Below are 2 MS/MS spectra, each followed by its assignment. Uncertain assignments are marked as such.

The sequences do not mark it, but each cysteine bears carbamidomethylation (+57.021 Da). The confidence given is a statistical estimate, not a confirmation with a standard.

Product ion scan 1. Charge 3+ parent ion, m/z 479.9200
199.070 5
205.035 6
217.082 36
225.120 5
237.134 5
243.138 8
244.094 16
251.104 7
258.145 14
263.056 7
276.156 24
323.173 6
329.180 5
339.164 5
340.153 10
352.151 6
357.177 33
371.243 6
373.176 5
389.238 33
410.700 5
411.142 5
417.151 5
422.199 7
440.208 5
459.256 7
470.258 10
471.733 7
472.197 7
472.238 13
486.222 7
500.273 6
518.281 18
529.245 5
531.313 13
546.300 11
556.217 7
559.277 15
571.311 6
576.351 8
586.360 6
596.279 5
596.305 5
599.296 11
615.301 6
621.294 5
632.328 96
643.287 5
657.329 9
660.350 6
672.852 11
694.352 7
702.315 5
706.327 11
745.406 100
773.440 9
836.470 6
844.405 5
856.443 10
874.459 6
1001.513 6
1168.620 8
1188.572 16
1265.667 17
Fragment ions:
546.300: y6
706.327: y7
422.199: y8++
471.733: y9++
1168.620: y11
1265.667: y12
576.351: b6-H2O
1188.572: b12-NH3
472.238: y9++ isotope
Proposed peptide: GNPIIVHCSAGVGR at M+1, moderate, 75%

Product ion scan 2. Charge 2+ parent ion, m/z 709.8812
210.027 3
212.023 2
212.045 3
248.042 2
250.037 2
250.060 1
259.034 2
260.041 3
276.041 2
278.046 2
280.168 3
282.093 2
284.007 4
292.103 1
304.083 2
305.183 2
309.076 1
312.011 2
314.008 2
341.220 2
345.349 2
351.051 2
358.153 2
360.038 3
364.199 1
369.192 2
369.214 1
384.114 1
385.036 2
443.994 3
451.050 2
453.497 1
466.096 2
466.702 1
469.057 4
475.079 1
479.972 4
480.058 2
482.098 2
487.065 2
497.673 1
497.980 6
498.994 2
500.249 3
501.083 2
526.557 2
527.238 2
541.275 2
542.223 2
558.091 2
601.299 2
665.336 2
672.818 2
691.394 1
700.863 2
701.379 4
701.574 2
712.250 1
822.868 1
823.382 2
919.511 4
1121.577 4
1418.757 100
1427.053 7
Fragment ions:
305.183: y3
919.511: y9
1121.577: y11
369.214: b4
500.249: b5
601.299: b6
280.168: b3-H2O
341.220: a4
700.863: precursor-H2O++
701.379: precursor-NH3++
1418.757: precursor
Proposed peptide: PTVAMTGELTLTGK, moderate, 70%

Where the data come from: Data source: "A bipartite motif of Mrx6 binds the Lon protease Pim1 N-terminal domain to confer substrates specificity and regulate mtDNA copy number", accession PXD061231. The sample comes from Saccharomyces cerevisiae. The study asks how the Pet20-domain protein Mrx6, with Pet20 and Mam33, regulates mitochondrial DNA copy number in budding yeast through the Lon protease Pim1. Mitochondrial proteomes and immunoprecipitates from wild-type and mutant strains were analysed by LC-MS/MS to find proteins stabilised when the Mrx6-Pim1 interaction is lost. Conditions of this sample: material: mitochondria. Digestion was done with trypsin. Measured on impact II. Fragment m/z values are singly charged equivalents where a charge could be assigned, and as recorded otherwise.